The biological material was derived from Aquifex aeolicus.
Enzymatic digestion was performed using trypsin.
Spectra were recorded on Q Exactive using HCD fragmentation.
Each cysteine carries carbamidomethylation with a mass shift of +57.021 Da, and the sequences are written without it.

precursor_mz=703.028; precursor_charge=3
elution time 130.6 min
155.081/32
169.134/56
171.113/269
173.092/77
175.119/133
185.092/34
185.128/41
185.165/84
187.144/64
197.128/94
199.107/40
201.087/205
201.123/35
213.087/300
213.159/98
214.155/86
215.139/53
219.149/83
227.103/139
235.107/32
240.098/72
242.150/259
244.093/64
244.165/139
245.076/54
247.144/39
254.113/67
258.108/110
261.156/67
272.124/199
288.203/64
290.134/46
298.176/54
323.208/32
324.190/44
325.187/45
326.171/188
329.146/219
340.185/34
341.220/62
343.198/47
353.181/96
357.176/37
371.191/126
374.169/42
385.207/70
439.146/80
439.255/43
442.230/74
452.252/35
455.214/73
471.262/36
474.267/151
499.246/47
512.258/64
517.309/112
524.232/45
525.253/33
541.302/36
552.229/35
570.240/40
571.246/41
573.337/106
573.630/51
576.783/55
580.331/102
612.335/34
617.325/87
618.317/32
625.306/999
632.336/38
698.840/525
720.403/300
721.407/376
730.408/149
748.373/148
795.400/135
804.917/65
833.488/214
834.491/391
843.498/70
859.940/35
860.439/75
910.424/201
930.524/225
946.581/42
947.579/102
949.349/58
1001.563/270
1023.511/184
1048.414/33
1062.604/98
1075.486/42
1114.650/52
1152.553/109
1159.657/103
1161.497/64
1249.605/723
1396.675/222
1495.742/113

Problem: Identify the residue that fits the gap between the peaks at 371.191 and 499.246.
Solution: Observed difference: 128.055. Matching residue: glutamine (Q). Residue mass: 128.059.

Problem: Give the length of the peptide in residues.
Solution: 18 amino acid residues.

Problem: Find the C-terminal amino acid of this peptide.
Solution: It is arginine (R).

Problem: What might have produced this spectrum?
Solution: {"GIAEQIVFPEIDYDKVDR": 0.99}

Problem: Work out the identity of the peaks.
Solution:
  625.306 y10^2+
  1249.605 y10
  698.840 y11^2+
  171.113 b2
  242.150 b3
  1396.675 y11
  329.146 internal AEQ
  201.087 internal AE
  910.424 y7
  1023.511 y8
  748.373 y12^2+
  227.103 internal PE
  795.400 y6
  175.119 y1
  371.191 b4
  1495.742 y12
  517.309 y4
  258.108 internal EQ
  1152.553 y9
  213.159 internal IV
  353.181 b4-18
  214.155 a3
  185.165 internal IV-28
  219.149 internal VF-28
  173.092 internal AE-28
  860.439 y14-17^2+
  442.230 internal IAEQ
  455.214 internal PEID
  240.098 internal EQ-18
  804.917 y13^2+
  512.258 y8^2+
  341.220 internal QIV
  576.783 y9^2+
  343.198 a4
  499.246 b5
  374.169 internal FPE
  185.128 internal IA
  199.107 internal PE-28
  247.144 internal VF
  632.336 y5
  859.940 b15^2+
  340.185 internal PEI
  612.335 b6

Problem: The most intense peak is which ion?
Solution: The annotation at m/z 625.306 is y10^2+, which stands for the last 10 residues (PEIDYDKVDR), charge 2+.

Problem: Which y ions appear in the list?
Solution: y1, y4, y5, y6, y7, y8, y9, y10, y11, y12 and y13.